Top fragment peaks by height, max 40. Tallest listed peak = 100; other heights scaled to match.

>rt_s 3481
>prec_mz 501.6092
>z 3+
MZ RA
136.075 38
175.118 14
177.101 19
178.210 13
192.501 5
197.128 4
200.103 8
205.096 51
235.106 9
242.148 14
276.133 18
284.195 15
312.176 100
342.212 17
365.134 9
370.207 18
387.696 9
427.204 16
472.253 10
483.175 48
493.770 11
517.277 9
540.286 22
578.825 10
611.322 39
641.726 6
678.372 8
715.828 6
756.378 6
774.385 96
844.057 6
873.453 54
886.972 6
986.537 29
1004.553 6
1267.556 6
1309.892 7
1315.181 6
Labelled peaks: y2+ = 312.18; y6+ = 774.39; y7+ = 873.45; b2+ = 205.10; y5+ = 611.32; Y immonium = 136.08; y8+ = 986.54; y4+ = 540.29; a2+ = 177.10; b3+ = 276.13; y3+ = 427.20; internal GLL = 284.20; y1+ = 175.12; internal AGL = 242.15; y8++ = 493.77; y10++ = 578.83; internal YA = 235.11; b6+ = 517.28; y6++ = 387.70; internal GAA = 200.10; y13++ = 678.37; y6-H2O+ = 756.38
First choice: FGAAGLLVYALDHR - 0.99
PTMs: none | Matched intensity: 77% | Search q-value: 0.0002 | Protein match: Monoacylglycerol lipase (MSMEG_0220, A0QNZ7) | Location: 54-67 | Observed mass: 1501.806 Da

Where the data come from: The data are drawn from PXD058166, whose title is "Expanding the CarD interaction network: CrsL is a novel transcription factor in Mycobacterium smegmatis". The sample analysed here came from Mycolicibacterium smegmatis. The sample: material: cells; genotype: wild type (untagged); time: stationary phase (24 h); medium: Middlebrook 7H9 with 0.2% glycerol and 0.05% Tween 80; extract: anti-FLAG immunoprecipitation eluate. Peptides were generated by digestion with trypsin. Instrument: Orbitrap Fusion Lumos, HCD.